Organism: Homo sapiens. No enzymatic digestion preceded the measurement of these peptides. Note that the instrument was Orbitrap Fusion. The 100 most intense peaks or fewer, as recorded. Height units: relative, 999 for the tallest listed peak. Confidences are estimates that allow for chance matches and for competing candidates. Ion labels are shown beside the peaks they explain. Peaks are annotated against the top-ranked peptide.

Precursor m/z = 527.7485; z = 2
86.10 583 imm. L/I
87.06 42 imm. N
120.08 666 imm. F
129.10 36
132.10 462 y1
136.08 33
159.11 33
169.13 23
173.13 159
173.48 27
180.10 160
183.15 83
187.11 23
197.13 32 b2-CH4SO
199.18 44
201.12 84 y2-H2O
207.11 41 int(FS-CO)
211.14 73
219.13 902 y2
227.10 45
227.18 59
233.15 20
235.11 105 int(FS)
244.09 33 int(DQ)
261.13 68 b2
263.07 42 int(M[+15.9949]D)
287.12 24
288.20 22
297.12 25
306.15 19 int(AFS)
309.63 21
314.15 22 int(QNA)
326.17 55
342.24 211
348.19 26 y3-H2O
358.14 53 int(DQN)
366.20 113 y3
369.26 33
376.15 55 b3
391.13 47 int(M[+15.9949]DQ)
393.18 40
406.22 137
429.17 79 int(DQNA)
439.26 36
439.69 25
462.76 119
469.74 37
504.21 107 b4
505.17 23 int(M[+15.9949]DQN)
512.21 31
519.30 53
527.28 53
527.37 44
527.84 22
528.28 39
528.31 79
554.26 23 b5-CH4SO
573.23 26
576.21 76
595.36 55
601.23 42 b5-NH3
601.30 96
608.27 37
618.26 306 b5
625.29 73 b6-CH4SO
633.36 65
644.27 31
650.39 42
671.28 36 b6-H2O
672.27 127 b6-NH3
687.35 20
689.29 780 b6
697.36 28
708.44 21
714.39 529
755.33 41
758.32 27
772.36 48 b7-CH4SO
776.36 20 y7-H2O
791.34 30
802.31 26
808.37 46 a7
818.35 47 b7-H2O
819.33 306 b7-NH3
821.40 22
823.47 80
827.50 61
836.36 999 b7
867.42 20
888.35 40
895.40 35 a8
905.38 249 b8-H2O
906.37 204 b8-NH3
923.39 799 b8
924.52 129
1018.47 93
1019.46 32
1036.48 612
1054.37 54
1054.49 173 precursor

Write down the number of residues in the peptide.
It contains 9 residues.

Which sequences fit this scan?
LM[+15.9949]DQNAFSL 99%
Apparently also in the isolation window: KM[+15.9949]PEVIPIL, charge 2, m/z 528.31; its peaks: 342.24: y3; 601.30: b5; 714.39: b6; 924.52: b8